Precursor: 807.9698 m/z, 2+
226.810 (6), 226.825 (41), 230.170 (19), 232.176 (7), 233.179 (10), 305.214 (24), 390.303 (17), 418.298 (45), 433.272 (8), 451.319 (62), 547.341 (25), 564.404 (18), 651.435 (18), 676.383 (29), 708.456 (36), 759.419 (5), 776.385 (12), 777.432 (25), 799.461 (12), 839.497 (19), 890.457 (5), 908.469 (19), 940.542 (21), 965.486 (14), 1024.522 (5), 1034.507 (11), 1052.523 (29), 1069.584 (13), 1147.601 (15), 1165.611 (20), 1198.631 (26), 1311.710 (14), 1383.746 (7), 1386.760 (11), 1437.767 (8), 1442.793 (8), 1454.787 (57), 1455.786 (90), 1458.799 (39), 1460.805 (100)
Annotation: 451.319 [y1+], 305.214 [intact tag], 1147.601 [b8-NH3+], 799.461 [p-NH3++], 433.272 [b1+]
Rank 1: [TMTpro]-QAFAAELEK[TMTpro], 70% or [TMTpro]-QAFAAEELK[TMTpro], 10% or [TMTpro]-QSLDSSLEK[TMTpro], 10%
Precursor neutral mass: 1613.925 Da

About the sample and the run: The protease here was trypsin. Spectra from Orbitrap Fusion Lumos.